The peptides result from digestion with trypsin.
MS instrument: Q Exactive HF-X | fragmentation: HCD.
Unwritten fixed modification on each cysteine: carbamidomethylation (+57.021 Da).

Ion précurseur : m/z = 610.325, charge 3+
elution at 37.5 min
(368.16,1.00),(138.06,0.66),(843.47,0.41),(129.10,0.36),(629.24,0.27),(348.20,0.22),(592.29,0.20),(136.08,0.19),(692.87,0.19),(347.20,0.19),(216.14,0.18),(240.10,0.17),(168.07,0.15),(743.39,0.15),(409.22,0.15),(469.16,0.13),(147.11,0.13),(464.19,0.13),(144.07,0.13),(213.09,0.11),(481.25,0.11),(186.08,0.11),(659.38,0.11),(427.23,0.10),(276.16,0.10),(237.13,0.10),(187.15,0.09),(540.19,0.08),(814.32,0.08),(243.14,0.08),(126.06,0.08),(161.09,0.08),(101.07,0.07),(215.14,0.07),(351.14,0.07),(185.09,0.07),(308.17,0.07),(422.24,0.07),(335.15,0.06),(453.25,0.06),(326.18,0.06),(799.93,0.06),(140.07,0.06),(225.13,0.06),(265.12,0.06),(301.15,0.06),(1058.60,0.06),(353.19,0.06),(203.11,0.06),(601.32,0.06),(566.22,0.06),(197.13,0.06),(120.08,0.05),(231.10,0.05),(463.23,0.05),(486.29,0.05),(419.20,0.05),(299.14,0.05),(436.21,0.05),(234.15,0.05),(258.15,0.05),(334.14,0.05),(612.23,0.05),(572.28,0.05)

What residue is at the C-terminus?
Lysine (K)

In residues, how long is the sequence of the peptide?
16 residues.

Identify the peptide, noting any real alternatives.
ETLTYYSKPSPSQLSK (secure)

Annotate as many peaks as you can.
843.47 y8+
129.10 y1-H2O+
136.08 immonium Y
692.87 y12++
216.14 y2-H2O+
743.39 y13++
147.11 y1+
213.09 b2-H2O+
659.38 y6+
427.23 b4-H2O+
101.07 immonium Q
422.24 y8++
326.18 b3-H2O+
799.93 y14++
1058.60 y10+
203.11 a2+
231.10 b2+
486.29 y9++
234.15 y2+

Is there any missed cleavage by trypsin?
Zero missed sites.

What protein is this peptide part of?
Putative transcriptional regulator (NifA/NtrC family), LevR (BTBSAS_40058, A0A1D2KTN0, Brochothrix thermosphacta), residues 890 to 905.